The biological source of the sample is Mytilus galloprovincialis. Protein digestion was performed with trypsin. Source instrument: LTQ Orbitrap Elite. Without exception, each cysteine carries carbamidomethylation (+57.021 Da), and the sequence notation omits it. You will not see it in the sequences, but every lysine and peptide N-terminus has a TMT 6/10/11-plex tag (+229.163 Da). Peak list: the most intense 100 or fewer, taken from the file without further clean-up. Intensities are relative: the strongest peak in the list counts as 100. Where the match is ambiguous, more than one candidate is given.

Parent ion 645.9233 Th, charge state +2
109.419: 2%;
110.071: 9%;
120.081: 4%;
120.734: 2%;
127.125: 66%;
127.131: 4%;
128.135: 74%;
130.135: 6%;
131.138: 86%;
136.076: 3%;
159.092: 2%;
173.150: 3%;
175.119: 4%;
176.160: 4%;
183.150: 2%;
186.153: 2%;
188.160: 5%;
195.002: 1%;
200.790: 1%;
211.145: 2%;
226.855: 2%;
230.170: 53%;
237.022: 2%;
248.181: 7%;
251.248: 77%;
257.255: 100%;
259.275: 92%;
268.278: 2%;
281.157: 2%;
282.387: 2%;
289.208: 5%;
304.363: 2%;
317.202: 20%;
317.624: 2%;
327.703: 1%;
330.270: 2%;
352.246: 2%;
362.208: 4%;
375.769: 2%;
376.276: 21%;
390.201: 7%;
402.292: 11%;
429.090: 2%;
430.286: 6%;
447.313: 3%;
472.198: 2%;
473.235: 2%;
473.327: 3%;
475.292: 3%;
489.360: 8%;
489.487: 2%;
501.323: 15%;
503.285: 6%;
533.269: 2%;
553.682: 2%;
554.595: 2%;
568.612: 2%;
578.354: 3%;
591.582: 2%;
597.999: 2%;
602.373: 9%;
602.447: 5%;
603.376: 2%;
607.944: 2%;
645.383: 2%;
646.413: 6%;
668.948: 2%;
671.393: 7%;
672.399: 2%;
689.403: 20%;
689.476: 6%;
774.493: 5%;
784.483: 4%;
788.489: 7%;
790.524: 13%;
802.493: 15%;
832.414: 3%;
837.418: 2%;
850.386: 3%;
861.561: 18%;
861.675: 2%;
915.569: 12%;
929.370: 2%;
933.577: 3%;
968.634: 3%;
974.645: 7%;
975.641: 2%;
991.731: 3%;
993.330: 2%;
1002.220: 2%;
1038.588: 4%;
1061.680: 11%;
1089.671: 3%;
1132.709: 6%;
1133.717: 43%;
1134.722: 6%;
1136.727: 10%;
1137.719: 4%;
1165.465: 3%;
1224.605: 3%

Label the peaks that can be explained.
131.138 [tag reporter], 128.135 [tag reporter], 127.125 [tag reporter], 230.170 [tag ion], 376.276 [y1], 689.403 [b5], 317.202 [b1], 861.561 [y6], 501.323 [b3], 802.493 [b6], 790.524 [y5], 915.569 [b7], 402.292 [a2], 602.373 [b4], 489.360 [y2], 974.645 [y7], 671.393 [b5-H2O], 430.286 [b2], 689.476 [y4], 130.135 [tag reporter], 602.447 [y3], 289.208 [a1], 774.493 [a6], 127.131 [tag reporter], 784.483 [b6-H2O], 473.327 [a3], 672.399 [b5-H2O isotope], 603.376 [b4 isotope], 975.641 [y7 isotope]

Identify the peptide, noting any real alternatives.
SIATSLLK
Assignment confidence: 0.99

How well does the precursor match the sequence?
That is an error of -0.3 ppm, since the calculated m/z is 645.9235.

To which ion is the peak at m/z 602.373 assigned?
Peak m/z 602.373 -> b4: the first 4 residues (SIAT), charge 1+.